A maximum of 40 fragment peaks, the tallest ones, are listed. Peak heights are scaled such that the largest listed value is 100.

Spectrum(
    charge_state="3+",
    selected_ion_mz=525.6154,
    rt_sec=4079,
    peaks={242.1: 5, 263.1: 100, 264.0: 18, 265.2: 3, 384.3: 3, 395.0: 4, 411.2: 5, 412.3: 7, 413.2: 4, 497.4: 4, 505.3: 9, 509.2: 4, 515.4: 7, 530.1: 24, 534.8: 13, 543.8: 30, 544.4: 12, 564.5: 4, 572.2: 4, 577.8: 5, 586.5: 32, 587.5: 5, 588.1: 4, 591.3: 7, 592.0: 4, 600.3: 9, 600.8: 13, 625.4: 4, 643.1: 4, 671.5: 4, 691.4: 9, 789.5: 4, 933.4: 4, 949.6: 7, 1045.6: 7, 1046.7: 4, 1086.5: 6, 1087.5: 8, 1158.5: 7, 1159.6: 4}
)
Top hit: GPSSEALHLGHLIPF, probability 99%
Modifications: none | Molecular formula: C73H111N19O20 | Mass error: -0.6 ppm | Explained intensity: 44% | Cleavages seen: 6 of 14 | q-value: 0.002 | Order taken from the database: G1-S3, S4-L7, H8-G10, P14-F15
Labelled peaks: 263.1 -> y2 | 933.4 -> y8 | 242.1 -> b3 | 949.6 -> b10 | 1086.5 -> b11 | 543.8 -> b11^2 | 600.3 -> b12^2 | 534.8 -> b11-H2O^2 | 591.3 -> b12-H2O^2

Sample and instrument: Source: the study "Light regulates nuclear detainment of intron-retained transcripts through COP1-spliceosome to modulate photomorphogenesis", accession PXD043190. In terms of species, the sample is from Arabidopsis thaliana. Recorded for this sample: genotype: DCS6 overexpression (YFP tag); treatment: immunoprecipitation bait DCS6 (YFP tag). For digestion, trypsin was used. Acquisition details: instrument Orbitrap Fusion, fragmentation HCD. The fragment scans are low resolution (about ±0.5 m/z).